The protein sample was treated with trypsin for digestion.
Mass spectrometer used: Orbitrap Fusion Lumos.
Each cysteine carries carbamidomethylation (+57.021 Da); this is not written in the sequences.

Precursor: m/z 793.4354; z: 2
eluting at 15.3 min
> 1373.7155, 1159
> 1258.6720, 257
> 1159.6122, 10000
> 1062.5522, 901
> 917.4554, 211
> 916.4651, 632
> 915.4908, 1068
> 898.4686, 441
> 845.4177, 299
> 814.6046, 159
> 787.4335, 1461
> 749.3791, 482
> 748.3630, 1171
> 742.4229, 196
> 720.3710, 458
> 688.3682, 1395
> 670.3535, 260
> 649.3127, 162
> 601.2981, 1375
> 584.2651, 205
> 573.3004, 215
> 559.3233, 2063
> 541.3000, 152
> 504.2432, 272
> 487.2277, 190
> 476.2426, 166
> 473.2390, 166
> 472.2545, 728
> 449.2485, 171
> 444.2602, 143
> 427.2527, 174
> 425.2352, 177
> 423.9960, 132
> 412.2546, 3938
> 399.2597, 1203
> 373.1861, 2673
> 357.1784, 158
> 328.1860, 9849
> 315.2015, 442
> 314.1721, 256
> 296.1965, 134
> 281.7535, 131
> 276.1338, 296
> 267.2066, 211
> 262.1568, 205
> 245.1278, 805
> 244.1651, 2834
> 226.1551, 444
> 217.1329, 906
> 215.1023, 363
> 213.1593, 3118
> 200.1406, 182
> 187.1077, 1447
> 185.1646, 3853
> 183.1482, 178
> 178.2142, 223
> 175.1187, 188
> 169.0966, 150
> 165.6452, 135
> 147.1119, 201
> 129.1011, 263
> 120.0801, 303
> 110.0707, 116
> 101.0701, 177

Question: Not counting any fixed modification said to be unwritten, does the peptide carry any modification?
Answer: No, nothing to report.

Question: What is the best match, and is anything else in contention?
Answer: LVDVPFQVEFPAPK
Estimated confidence: 0.99

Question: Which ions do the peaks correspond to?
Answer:
* 101.0701 = imm Q
* 120.0801 = imm F
* 129.1011 = y1-H2O
* 147.1119 = y1
* 169.0966 = int. PA
* 185.1646 = a2
* 187.1077 = int. VD-CO
* 213.1593 = b2
* 215.1023 = int. VD
* 217.1329 = int. PF-CO
* 226.1551 = y2-H2O
* 244.1651 = y2
* 245.1278 = int. PF
* 276.1338 = int. FQ
* 314.1721 = int. VDV
* 315.2015 = y3
* 328.1860 = b3
* 357.1784 = int. QVE
* 373.1861 = int. PFQ
* 399.2597 = a4
* 412.2546 = y4
* 427.2527 = b4
* 449.2485 = y8-H2O++
* 472.2545 = int. VPFQ
* 473.2390 = int. VEFP
* 504.2432 = int. FQVE
* 559.3233 = y5
* 601.2981 = int. PFQVE
* 670.3535 = y6-H2O
* 688.3682 = y6
* 748.3630 = int. PFQVEF
* 787.4335 = y7
* 898.4686 = y8-NH3
* 915.4908 = y8
* 1062.5522 = y9
* 1159.6122 = y10
* 1258.6720 = y11
* 1373.7155 = y12

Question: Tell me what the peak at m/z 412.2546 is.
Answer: m/z 412.2546 is assigned as y4, that is, the last 4 residues (PAPK), charge 1+.